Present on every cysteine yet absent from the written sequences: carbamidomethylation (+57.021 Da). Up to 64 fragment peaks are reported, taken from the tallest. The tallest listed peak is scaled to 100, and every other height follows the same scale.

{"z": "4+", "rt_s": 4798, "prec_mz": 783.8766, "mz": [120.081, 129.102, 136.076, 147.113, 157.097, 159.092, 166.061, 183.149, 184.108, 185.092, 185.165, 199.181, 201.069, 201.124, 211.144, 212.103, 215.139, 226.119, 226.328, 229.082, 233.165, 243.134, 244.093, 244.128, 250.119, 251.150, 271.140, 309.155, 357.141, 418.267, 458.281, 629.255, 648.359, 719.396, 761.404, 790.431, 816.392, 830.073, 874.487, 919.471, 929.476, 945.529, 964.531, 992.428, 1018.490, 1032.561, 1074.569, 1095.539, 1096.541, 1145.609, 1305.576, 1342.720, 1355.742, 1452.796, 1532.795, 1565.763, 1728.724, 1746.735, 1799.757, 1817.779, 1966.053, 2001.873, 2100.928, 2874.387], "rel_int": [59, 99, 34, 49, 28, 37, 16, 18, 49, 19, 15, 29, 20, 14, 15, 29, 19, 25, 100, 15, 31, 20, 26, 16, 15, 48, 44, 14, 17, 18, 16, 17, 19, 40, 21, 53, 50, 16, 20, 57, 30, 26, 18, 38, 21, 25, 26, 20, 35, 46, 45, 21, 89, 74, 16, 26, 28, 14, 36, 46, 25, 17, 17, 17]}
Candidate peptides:
1. IHSMCPDCPHPVDLSAPSVLEAATESLAK: fairly confident
PTMs: only the fixed ones | Bonds covered: 12 of 28 | Protein match: Fetuin-B (Fetub, Q9QX79) | Protein's organism: Rattus norvegicus | Observed mass: 3131.477 Da | Residues whose order the peaks leave open: I1-H2, S3-C5, P6-S15, P17-S18, T24-E25, S26-A28
Annotation:
ion	m/z
y1-18	129.102
y1	147.113
y2-17	201.124
internal AAT-18	226.119
internal AAT	244.128
b2	251.150
y4	418.267
b5	629.255
y6	648.359
y7	719.396
y8	790.431
y9	919.471
b18-18^2	992.428
y10	1032.561
b15-18	1728.724
b15	1746.735
b16-18	1799.757
b16	1817.779
b18	2001.873
b19	2100.928

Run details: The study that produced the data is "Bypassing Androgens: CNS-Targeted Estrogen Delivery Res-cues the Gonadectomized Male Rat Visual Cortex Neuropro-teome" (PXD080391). Species sampled: Rattus norvegicus. Recorded for this sample: strain: Brown Norway; material: visual cortex. The peptides come from proteins digested with trypsin. MS/MS acquired on Orbitrap Exploris 480.